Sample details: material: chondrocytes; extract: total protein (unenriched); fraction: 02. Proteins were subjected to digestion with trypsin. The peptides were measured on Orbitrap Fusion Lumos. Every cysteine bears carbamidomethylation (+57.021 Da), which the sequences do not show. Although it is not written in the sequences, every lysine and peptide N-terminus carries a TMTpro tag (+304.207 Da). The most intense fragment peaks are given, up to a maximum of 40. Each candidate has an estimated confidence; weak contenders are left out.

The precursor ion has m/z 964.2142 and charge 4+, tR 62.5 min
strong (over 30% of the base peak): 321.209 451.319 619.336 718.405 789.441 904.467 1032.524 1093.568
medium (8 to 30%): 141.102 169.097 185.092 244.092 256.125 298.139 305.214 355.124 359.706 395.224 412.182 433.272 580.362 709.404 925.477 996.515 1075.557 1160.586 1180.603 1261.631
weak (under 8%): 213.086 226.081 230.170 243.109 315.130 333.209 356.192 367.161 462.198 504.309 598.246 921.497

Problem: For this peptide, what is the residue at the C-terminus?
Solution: K, lysine.

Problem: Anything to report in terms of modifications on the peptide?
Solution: No modification to report.

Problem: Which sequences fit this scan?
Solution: QADVADQQTTELPAENGETENQSPASEEEK (0.99)

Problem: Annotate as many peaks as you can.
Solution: 451.32 -> y(1); 580.36 -> y(2); 709.40 -> y(3); 925.48 -> y(5); 996.52 -> y(6); 1093.57 -> y(7); 1180.60 -> y(8); 433.27 -> b(1); 504.31 -> b(2); 619.34 -> b(3); 718.41 -> b(4); 789.44 -> b(5); 904.47 -> b(6); 1032.52 -> b(7); 1160.59 -> b(8); 1261.63 -> b(9); 1075.56 -> y(7)-H2O; 141.10 -> internal PA-CO; 169.10 -> internal PA; 185.09 -> internal SP; 243.11 -> internal NQ; 244.09 -> internal DQ; 298.14 -> internal PAE; 315.13 -> internal ADQ; 412.18 -> internal PAEN; 598.25 -> internal PAENGE; 305.21 -> intact tag

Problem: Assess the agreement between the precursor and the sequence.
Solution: By calculation the m/z is 964.2140, which means an error of +0.2 ppm.

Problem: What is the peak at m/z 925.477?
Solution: The ion y(5) gives the peak at m/z 925.477; it corresponds to the last 5 residues (SEEEK), charge 1+.

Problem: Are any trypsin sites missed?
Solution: None present.

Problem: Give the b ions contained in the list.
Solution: b1, b2, b3, b4, b5, b6, b7, b8 and b9.